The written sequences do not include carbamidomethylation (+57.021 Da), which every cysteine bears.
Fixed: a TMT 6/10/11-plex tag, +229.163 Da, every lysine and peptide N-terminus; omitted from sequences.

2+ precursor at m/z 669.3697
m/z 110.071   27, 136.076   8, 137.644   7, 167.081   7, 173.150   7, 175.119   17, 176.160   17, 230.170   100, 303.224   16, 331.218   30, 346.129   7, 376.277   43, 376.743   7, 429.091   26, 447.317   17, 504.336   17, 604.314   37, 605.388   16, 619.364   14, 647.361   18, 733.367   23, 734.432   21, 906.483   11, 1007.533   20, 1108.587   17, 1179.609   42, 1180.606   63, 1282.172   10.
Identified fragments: y1 = 376.277, y2 = 447.317, y3 = 504.336, y4 = 605.388, y5 = 734.432, y7 = 906.483, y8 = 1007.533, b1 = 331.218, b4 = 604.314, b5 = 733.367, a1 = 303.224, int DET = 346.129, tag ion = 230.170
Sequence: TTGDETGAK
Probability correct: 0.99
Bonds covered: 7 of 8
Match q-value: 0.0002
Measured neutral mass: 1336.725 Da
Stretches of unproven order: G3-D4

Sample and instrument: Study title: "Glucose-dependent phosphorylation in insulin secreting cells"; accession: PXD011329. Biological source: Rattus norvegicus. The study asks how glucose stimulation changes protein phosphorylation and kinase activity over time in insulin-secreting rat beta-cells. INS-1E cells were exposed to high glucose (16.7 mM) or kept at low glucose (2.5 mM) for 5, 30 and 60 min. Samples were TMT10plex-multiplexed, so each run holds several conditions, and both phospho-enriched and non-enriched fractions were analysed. The digesting enzyme was trypsin. What were the spectra measured on? LTQ Orbitrap Elite.